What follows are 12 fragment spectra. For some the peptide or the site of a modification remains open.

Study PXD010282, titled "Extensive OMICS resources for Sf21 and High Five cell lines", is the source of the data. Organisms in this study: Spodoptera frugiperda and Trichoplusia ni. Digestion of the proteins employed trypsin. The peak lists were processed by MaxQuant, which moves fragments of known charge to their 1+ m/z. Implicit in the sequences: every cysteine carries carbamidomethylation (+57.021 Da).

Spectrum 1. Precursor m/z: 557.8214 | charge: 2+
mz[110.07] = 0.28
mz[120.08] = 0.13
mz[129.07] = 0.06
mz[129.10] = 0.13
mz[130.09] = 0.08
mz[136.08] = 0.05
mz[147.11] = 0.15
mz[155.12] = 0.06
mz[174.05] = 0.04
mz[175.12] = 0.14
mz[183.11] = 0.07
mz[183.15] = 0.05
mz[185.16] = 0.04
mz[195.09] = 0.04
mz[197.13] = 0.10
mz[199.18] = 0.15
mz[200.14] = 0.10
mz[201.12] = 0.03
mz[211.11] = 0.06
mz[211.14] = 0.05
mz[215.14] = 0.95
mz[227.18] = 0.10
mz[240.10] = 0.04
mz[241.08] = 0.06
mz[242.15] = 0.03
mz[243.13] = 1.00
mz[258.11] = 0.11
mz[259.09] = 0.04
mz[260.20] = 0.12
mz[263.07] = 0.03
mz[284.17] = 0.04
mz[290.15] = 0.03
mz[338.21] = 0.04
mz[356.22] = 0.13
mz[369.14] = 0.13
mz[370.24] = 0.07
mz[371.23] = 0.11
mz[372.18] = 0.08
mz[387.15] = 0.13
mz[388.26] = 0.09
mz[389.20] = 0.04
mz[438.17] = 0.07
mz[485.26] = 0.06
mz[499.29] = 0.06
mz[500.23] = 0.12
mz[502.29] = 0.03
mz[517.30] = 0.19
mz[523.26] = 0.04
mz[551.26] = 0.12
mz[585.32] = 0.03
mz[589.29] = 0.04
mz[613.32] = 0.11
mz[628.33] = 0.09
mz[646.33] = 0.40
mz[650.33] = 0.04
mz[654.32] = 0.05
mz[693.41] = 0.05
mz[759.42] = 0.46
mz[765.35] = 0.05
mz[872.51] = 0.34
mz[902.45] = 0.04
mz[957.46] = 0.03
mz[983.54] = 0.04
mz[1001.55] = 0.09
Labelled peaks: 147.11 is y1 +K; 260.20 is y2 +L; 388.26 is y3 +Q; 517.30 is y4 +E; 646.33 is y5 +E; 759.42 is y6 +L; 872.51 is y7 +I; 1001.55 is y8 +E; 243.13 is b2 +LE; 356.22 is b3 +I; 129.10 is y1-H2O; 130.09 is y1-NH3; 370.24 is y3-H2O; 371.23 is y3-NH3; 499.29 is y4-H2O; 628.33 is y5-H2O; 983.54 is y8-H2O; 338.21 is b3-H2O; 215.14 is a2; 199.18 is IL-CO internal; 227.18 is IL internal; 240.10 is EQ-H2O internal; 241.08 is EE-H2O internal; 242.15 is QL internal; 258.11 is EQ internal; 259.09 is EE internal; 369.14 is EEQ-H2O internal; 372.18 is LEE internal; 387.15 is EEQ internal; 485.26 is EILE internal; 500.23 is LEEQ internal
Top candidate: LEILEEQLK
ID confidence: 99%
Competing matches: n/a
Explained intensity: 72%; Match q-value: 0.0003

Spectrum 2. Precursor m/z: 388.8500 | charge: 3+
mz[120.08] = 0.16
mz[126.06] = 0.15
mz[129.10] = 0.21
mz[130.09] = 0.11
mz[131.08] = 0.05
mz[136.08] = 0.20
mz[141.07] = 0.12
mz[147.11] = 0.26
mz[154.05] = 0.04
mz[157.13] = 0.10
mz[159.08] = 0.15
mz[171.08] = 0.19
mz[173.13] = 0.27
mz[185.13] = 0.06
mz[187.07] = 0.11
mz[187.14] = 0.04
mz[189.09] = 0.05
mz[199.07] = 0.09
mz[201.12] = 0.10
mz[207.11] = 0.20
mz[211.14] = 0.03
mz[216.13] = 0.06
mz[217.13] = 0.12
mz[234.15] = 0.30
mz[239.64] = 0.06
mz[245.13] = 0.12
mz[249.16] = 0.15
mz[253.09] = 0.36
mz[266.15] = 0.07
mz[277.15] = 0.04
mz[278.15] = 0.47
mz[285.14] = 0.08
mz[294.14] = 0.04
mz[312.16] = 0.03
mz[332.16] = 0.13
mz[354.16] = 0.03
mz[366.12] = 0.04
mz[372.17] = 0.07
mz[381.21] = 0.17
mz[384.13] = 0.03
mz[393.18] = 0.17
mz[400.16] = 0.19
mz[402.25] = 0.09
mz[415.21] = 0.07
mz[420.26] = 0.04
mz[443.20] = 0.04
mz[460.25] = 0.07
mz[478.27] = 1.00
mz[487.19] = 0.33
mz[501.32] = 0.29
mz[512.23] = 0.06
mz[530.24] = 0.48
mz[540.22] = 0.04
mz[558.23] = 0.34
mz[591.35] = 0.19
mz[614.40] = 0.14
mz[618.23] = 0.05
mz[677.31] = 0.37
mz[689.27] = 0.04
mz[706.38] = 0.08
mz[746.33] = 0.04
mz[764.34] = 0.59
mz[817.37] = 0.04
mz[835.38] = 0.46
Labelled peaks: 147.11 is y1 +K; 278.15 is y2 +M; 393.18 is y3 +D; 530.24 is y4 +H; 677.31 is y5 +F; 764.34 is y6 +S; 835.38 is y7 +A; 129.10 is y1-H2O; 130.09 is y1-NH3; 512.23 is y4-H2O; 746.33 is y6-H2O; 817.37 is y7-H2O; 199.07 is b2-H2O; 312.16 is b3-H2O; 189.09 is a2; 354.16 is SFH-H2O internal; 372.17 is SFH internal; 384.13 is HDM internal; 400.16 is FHD internal; 443.20 is ASFH internal; 487.19 is SFHD internal; 120.08 is immonium F
Top candidate: ESLASFHDMK
ID confidence: 99%
Competing matches: n/a
Explained intensity: 42%; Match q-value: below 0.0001

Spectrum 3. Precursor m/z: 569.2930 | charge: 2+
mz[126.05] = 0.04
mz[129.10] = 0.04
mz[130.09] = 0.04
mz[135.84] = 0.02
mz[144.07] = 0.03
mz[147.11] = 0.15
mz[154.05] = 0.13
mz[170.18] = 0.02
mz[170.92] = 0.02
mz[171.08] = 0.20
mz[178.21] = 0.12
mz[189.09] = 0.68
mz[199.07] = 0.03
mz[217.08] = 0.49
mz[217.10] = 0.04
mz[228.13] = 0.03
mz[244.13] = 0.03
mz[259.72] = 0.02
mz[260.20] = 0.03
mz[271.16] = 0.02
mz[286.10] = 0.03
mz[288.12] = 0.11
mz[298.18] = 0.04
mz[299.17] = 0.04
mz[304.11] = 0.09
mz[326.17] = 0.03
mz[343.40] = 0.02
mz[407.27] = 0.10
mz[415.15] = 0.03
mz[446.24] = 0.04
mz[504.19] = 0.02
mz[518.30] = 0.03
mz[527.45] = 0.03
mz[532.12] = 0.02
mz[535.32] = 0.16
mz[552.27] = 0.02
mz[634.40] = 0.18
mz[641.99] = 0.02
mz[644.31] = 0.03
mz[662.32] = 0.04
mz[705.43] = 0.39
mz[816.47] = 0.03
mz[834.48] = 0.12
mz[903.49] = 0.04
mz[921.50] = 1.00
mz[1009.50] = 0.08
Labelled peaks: 147.11 is y1 +K; 260.20 is y2 +I; 407.27 is y3 +F; 535.32 is y4 +Q; 634.40 is y5 +V; 705.43 is y6 +A; 834.48 is y7 +E; 921.50 is y8 +S; 217.08 is b2 +SE; 304.11 is b3 +S; 504.19 is b5 +EA; 129.10 is y1-H2O; 130.09 is y1-NH3; 518.30 is y4-NH3; 816.47 is y7-H2O; 903.49 is y8-H2O; 199.07 is b2-H2O; 286.10 is b3-H2O; 415.15 is b4-H2O; 189.09 is a2; 228.13 is VQ internal; 288.12 is SEA internal; 299.17 is AVQ internal; 446.24 is AVQF internal
Top candidate: SESEAVQFIK
ID confidence: 99%
Competing matches: n/a
Explained intensity: 79%; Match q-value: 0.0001

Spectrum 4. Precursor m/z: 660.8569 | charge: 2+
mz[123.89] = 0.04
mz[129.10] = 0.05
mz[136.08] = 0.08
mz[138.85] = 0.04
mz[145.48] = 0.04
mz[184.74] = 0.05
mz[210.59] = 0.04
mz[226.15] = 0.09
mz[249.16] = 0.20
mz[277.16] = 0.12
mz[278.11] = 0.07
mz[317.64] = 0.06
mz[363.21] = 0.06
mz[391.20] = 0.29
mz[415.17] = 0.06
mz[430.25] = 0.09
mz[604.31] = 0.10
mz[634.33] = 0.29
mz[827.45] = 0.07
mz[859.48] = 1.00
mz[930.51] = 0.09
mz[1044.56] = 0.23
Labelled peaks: 634.33 is y5; 859.48 is y7 +PK; 430.25 is y7++; 930.51 is y8 +A; 1044.56 is y9 +N; 604.31 is y10++ +Y; 277.16 is b2 +LY; 391.20 is b3 +N; 249.16 is a2; 226.15 is PK internal; 278.11 is YN internal; 136.08 is immonium Y
Top candidate: LYNAPKPQYAR
ID confidence: 99%
Competing matches: n/a
Explained intensity: 84%; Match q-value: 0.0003

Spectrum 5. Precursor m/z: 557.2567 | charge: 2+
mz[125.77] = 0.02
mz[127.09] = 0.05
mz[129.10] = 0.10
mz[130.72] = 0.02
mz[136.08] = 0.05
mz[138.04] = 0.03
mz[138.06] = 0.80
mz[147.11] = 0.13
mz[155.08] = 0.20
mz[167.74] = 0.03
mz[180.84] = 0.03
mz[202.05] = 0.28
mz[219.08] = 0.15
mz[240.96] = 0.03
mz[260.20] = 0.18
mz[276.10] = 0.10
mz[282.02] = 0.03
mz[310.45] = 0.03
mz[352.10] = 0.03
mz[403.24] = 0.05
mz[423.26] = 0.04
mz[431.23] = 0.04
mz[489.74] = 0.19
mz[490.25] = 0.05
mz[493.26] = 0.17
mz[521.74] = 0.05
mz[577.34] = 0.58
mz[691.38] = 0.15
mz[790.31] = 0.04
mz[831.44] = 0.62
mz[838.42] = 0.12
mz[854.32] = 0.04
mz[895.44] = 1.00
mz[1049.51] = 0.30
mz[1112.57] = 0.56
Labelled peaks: 147.11 is y1 +K; 260.20 is y2 +L; 423.26 is y3 +Y; 577.34 is y5 +PG; 691.38 is y6 +N; 838.42 is y7 +M(ox); 895.44 is y8 +G; 521.74 is y9++ +M(ox); 219.08 is b2 +AM(ox); 276.10 is b3 +G; 854.32 is b8; 129.10 is y1-H2O; 831.44 is y8-CH4SO; 489.74 is y9-CH4SO++; 155.08 is b2-CH4SO; 431.23 is PGYL internal; 136.08 is immonium Y
Top candidate: AM(ox)GM(ox)NPGYLK
ID confidence: 99%
Competing matches: n/a
Explained intensity: 60%; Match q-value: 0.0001

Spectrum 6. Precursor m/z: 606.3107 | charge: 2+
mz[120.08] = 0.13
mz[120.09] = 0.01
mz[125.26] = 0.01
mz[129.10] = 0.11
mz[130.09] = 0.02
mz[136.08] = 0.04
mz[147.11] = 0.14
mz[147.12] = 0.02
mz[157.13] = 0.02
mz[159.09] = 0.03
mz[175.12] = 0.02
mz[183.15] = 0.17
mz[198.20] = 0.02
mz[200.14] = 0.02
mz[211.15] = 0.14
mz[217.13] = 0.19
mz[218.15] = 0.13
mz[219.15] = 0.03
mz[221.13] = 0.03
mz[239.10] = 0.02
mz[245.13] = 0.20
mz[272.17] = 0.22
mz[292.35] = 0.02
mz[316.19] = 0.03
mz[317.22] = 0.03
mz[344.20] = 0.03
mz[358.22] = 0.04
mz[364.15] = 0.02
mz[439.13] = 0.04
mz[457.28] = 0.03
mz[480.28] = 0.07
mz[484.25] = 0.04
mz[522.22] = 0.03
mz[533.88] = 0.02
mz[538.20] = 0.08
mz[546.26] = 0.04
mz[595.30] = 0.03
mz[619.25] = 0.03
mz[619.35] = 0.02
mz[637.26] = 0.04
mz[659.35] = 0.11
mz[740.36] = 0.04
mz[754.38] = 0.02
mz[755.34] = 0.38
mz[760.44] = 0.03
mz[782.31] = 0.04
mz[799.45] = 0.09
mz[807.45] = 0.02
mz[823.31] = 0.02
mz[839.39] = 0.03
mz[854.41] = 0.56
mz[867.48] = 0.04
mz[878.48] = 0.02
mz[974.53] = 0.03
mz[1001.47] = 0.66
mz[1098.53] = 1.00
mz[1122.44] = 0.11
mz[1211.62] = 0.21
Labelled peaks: 147.11 is y1 +K; 218.15 is y2 +A; 317.22 is y3 +V; 480.28 is y4 +Y; 595.30 is y5 +D; 755.34 is y6 +C; 854.41 is y7 +V; 1001.47 is y8 +F; 1098.53 is y9 +P; 211.15 is b2 +LP; 358.22 is b3 +F; 457.28 is b4 +V; 129.10 is y1-H2O; 130.09 is y1-NH3; 200.14 is y2-H2O; 183.15 is a2; 1211.62 is precursor; 217.13 is PF-CO internal; 245.13 is PF internal; 344.20 is PFV internal; 439.13 is CDY internal; 538.20 is VCDY internal; 619.25 is PFVCD internal; 120.08 is immonium F; 136.08 is immonium Y
Top candidate: LPFVCDYVAK
ID confidence: 99%
Competing matches: n/a
Explained intensity: 78%; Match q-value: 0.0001

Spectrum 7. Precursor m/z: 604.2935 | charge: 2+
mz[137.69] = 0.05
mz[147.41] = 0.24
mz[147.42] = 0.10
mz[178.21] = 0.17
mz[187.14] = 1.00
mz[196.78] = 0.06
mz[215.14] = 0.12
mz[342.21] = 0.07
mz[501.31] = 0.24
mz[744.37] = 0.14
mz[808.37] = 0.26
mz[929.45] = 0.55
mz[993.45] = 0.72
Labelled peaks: 501.31 is y5; 808.37 is y7 +M(ox)C; 993.45 is y9 +GQ; 215.14 is b2 +TL; 744.37 is y7-CH4SO; 929.45 is y9-CH4SO; 187.14 is a2
Top candidate: TLGQM(ox)CPGSLK
ID confidence: 90%
Competing matches: n/a
Explained intensity: 81%; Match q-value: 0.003

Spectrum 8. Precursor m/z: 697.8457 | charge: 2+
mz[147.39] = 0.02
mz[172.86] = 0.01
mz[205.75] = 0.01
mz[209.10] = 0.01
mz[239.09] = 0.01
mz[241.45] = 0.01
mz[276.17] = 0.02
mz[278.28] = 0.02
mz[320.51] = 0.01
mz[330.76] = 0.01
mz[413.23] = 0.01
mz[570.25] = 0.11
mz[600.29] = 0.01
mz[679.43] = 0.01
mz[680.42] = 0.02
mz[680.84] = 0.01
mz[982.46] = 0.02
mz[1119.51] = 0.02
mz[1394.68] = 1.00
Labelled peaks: 276.17 is y2 +TR; 982.46 is y8; 413.23 is b4; 1119.51 is b10; 1394.68 is precursor
Top candidate: GAQRPVSMYETR
ID confidence: 60%
Competing matches: n/a

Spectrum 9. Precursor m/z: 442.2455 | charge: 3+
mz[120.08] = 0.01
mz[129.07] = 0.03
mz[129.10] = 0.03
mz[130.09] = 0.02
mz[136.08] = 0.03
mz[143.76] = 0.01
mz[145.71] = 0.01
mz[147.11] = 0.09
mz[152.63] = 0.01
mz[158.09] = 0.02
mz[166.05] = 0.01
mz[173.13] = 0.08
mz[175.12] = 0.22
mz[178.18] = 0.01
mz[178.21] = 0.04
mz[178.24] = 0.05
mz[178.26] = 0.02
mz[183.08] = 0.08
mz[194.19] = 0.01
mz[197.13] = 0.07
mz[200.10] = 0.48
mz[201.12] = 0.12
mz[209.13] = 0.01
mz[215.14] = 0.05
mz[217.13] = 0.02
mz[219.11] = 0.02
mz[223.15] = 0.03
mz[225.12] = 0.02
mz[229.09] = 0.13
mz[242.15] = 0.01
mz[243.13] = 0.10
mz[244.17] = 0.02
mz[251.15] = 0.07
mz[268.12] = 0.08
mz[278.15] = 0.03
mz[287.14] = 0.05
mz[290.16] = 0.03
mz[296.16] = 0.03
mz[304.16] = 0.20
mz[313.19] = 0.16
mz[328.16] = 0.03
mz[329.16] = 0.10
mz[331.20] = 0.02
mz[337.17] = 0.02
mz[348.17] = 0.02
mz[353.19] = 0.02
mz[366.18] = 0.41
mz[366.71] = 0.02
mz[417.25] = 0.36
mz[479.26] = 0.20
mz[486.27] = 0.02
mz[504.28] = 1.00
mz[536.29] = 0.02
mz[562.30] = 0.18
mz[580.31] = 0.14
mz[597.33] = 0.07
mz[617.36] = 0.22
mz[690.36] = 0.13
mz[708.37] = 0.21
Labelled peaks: 175.12 is y1 +R; 304.16 is y2 +E; 417.25 is y3 +L; 209.13 is y3++; 504.28 is y4 +S; 617.36 is y5 +L; 366.18 is b3 +DLH; 479.26 is b4 +I; 580.31 is b5 +T; 708.37 is b6 +Q; 158.09 is y1-NH3; 287.14 is y2-NH3; 486.27 is y4-H2O; 348.17 is b3-H2O; 562.30 is b5-H2O; 690.36 is b6-H2O; 201.12 is a2; 197.13 is IT-H2O internal; 215.14 is IT internal; 223.15 is LH-CO internal; 225.12 is LE-H2O internal; 242.15 is QL internal; 243.13 is LE internal; 251.15 is LH internal
Top candidate: DLHITQLSLER
ID confidence: 99%
Competing matches: n/a
Explained intensity: 68%; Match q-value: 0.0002

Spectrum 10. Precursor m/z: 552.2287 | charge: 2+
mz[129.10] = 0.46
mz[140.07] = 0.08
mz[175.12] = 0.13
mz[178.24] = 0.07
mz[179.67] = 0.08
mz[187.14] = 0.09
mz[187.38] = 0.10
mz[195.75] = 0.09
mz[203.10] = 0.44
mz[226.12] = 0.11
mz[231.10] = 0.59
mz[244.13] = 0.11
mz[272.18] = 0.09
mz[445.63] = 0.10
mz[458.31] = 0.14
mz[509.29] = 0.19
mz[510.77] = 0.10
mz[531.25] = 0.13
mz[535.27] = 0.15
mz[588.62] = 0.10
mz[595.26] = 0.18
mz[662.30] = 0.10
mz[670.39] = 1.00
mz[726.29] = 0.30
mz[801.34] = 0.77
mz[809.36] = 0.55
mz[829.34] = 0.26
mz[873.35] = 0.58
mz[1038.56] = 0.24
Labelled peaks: 175.12 is y1 +R; 595.26 is y5; 726.29 is y6 +M; 873.35 is y7 +F; 231.10 is b2 +TE; 531.25 is y5-CH4SO; 809.36 is y7-CH4SO; 203.10 is a2
Top candidate: TEFMESM(ox)GR
ID confidence: 95%
Competing matches: n/a
Explained intensity: 40%; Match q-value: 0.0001

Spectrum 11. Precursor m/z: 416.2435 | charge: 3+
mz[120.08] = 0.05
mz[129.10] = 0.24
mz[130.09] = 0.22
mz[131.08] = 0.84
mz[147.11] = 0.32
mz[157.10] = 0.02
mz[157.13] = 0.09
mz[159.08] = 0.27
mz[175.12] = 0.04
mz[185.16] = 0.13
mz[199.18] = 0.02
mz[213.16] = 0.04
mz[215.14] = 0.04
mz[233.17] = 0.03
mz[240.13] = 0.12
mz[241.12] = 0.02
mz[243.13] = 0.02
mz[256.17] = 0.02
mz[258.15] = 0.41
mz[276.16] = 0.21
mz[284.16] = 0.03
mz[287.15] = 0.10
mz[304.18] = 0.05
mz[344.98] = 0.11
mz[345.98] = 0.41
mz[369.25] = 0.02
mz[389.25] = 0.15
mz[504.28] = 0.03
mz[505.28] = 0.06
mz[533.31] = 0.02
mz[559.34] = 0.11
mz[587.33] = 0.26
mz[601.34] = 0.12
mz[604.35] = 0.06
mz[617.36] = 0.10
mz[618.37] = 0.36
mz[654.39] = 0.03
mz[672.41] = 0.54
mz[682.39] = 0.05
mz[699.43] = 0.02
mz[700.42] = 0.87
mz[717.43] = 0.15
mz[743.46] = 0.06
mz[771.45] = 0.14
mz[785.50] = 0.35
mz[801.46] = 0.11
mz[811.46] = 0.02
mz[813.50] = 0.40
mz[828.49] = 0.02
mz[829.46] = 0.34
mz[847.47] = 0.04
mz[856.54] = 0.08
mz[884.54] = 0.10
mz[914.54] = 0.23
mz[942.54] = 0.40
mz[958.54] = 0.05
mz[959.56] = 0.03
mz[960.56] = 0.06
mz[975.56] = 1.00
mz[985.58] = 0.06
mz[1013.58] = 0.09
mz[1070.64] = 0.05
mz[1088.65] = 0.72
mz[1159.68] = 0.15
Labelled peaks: 147.11 is y1 +K; 276.16 is y2 +E; 828.49 is y7; 975.56 is y8 +F; 1088.65 is y9 +I; 1159.68 is y10 +A; 159.08 is b2 +SA; 129.10 is y1-H2O; 130.09 is y1-NH3; 258.15 is y2-H2O; 654.39 is y6-H2O; 958.54 is y8-NH3; 1070.64 is y9-H2O; 131.08 is a2; 284.16 is PSV internal; 120.08 is immonium F
Top candidate: SAIFRPSVIEK
ID confidence: 99%
Competing matches: n/a
Explained intensity: 41%; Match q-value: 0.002

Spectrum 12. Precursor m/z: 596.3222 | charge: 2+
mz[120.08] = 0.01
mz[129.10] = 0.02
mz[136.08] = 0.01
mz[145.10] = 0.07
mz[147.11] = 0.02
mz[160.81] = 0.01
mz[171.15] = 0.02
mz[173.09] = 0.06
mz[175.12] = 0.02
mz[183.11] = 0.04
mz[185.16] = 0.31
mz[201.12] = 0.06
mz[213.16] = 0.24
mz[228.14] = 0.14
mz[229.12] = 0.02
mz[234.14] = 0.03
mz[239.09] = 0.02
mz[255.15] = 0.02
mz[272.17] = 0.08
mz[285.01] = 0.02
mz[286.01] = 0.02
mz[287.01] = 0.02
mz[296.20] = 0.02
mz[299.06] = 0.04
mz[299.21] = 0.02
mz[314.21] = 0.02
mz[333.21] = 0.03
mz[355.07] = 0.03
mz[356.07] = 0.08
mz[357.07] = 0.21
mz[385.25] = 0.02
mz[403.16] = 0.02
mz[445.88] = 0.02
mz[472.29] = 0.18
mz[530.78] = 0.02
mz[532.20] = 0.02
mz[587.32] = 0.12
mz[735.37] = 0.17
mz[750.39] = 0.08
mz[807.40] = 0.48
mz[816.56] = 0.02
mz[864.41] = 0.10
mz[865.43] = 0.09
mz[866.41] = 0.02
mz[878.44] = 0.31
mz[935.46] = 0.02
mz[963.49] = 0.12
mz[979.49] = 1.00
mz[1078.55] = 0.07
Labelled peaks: 175.12 is y1 +R; 272.17 is y2 +P; 385.25 is y3 +I; 472.29 is y4 +S; 587.32 is y5 +D; 750.39 is y6 +Y; 878.44 is y8 +AG; 979.49 is y9 +T; 1078.55 is y10 +V; 213.16 is b2 +IV; 314.21 is b3 +T; 807.40 is b8; 255.15 is y2-NH3; 530.78 is y10-H2O++; 296.20 is b3-H2O; 185.16 is a2; 145.10 is TA-CO internal; 173.09 is TA internal; 183.11 is VT-H2O internal; 201.12 is VT internal; 136.08 is immonium Y
Top candidate: IVTAGYDSIPR
ID confidence: 99%
Competing matches: n/a
Explained intensity: 71%; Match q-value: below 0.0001